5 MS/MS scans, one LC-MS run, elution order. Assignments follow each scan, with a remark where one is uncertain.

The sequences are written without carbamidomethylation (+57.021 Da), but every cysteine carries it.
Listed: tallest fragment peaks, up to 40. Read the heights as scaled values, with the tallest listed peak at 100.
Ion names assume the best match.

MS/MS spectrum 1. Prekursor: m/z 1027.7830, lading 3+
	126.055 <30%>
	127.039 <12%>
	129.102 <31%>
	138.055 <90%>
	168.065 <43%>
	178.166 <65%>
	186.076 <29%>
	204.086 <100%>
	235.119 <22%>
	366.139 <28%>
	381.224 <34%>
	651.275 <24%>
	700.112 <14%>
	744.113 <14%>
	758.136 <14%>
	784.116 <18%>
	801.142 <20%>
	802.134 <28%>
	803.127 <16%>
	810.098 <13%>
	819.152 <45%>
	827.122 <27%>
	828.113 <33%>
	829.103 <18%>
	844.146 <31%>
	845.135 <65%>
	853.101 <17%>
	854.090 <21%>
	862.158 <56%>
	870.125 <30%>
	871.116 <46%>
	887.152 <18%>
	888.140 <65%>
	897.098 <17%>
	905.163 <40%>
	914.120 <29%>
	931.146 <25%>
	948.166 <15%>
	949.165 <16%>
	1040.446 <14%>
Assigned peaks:
| m/z | ion |
|---|---|
| 381.22 | y3 |
| 129.10 | y1-H2O |
Rank 1: LKTENAGDQHGGGGGGGSGAAGGGGGENYDDPHK 60%

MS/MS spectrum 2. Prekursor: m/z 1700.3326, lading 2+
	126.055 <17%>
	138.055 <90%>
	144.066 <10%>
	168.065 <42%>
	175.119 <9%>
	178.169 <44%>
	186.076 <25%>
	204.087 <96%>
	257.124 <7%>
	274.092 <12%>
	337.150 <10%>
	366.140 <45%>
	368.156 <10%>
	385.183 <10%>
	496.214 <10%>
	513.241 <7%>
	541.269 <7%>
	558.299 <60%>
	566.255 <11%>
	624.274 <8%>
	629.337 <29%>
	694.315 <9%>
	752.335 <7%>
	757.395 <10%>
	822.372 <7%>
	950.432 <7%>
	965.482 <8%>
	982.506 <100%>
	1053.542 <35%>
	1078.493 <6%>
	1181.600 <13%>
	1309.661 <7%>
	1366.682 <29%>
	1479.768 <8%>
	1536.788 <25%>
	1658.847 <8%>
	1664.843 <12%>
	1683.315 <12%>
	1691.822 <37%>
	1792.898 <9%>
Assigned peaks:
| m/z | ion |
|---|---|
| 175.12 | y1 |
| 558.30 | y5 |
| 629.34 | y6 |
| 757.40 | y7 |
| 982.51 | y9 |
| 1053.54 | y10 |
| 1181.60 | y11 |
| 1309.66 | y12 |
| 1366.68 | y13 |
| 1479.77 | y14 |
| 1536.79 | y15 |
| 1664.84 | y16 |
| 1792.90 | y17 |
| 541.27 | y5-NH3 |
| 965.48 | y9-NH3 |
| 337.15 | b3-NH3 |
| 566.26 | b5-NH3 |
| 694.32 | b6-NH3 |
| 822.37 | b7-NH3 |
| 950.43 | b8-NH3 |
| 1078.49 | b9-NH3 |
| 1691.82 | prec-NH3²⁺ |
| 257.12 | int QQ |
| 385.18 | int QQQ |
| 513.24 | int QQQQ |
Rank 1: QPQTQQQQQQQQQQQGLGQQAPQQAPSQAR 90%
PTMs: none
Formula: C137H223N51O51

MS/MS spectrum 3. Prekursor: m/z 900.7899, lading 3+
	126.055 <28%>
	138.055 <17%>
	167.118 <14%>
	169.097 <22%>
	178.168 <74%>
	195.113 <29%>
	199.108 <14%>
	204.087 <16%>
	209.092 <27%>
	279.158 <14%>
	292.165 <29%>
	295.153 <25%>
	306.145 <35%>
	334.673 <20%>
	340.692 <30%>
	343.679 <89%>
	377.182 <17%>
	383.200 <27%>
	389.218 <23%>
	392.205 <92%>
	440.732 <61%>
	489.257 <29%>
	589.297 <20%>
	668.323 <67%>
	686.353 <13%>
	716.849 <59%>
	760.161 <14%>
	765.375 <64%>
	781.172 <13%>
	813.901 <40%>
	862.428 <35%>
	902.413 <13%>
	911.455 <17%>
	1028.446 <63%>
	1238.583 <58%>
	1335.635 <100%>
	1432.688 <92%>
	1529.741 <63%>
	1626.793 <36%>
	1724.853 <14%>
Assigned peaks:
| m/z | ion |
|---|---|
| 1028.45 | y9 |
| 1238.58 | y11 |
| 1335.64 | y12 |
| 668.32 | y12²⁺ |
| 1432.69 | y13 |
| 716.85 | y13²⁺ |
| 1529.74 | y14 |
| 765.38 | y14²⁺ |
| 1626.79 | y15 |
| 813.90 | y15²⁺ |
| 862.43 | y16²⁺ |
| 589.30 | b6 |
| 686.35 | b7 |
| 209.09 | b2-H2O |
| 306.15 | b3-H2O |
| 377.18 | b4-H2O |
| 199.11 | a2 |
| 167.12 | int PP-CO |
| 169.10 | int PA |
| 195.11 | int PP |
| 292.17 | int PPP |
| 389.22 | int PPPP |
Rank 1: EPPAPPPPPPPPPPPPLPTYASCSSR 90%
PTMs: only the fixed ones
Formula: C125H186N30O35S

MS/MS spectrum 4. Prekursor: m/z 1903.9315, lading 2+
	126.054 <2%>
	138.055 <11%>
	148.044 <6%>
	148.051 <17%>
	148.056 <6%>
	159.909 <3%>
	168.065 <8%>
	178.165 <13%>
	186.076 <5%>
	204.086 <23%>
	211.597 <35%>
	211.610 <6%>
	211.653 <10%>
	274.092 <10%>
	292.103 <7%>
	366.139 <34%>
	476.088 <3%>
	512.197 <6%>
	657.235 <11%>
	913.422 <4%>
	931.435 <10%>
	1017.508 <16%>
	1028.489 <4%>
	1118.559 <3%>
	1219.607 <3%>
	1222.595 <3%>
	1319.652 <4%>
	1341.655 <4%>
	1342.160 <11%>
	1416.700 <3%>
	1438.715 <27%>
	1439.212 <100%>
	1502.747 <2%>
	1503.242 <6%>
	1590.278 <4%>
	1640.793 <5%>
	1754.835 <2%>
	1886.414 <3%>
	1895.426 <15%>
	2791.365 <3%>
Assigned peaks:
| m/z | ion |
|---|---|
| 1017.51 | y9 |
| 1118.56 | y10 |
| 1219.61 | y11 |
| 1341.66 | y25²⁺ |
| 1438.72 | y27²⁺ |
| 1502.75 | y28²⁺ |
| 931.44 | b9 |
| 1028.49 | b10 |
| 1222.60 | b12 |
| 1319.65 | b13 |
| 1416.70 | b14 |
| 913.42 | b9-H2O |
| 1895.43 | prec-NH3²⁺ |
| 1342.16 | y25²⁺ M+1 |
| 1503.24 | y28²⁺ M+1 |
Rank 1: ALDEVTSSQPPPPPPPPPPTQEAQETTPSLDEELSK 90%
PTMs: none
Formula: C166H260N40O62

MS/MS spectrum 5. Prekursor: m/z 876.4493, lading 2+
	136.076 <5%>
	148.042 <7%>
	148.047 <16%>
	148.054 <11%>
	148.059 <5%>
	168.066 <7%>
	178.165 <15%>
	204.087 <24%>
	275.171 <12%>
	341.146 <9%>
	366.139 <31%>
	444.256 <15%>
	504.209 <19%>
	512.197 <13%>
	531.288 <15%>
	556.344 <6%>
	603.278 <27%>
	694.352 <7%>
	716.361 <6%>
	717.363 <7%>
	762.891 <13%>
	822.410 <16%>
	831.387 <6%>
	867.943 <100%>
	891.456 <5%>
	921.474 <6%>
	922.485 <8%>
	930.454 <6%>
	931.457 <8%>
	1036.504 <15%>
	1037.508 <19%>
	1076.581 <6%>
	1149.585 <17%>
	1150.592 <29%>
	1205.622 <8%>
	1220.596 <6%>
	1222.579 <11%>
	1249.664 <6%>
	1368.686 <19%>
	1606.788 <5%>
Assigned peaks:
| m/z | ion |
|---|---|
| 891.46 | y7 |
| 867.94 | prec-NH3²⁺ |
| 136.08 | Imm-Y |
Rank 1: EVGVYEALKDDSWLK 45%; or EVGVYEAIKDDSWLK 15%
Leucine and isoleucine cannot be told apart here.

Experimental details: The sample: organism: Mus musculus; material: brain; treatment: untreated; extract: C18 desalting, MAX then HILIC glycopeptide enrichment. Digested with trypsin. Instrument and fragmentation method: Orbitrap Fusion Lumos, HCD.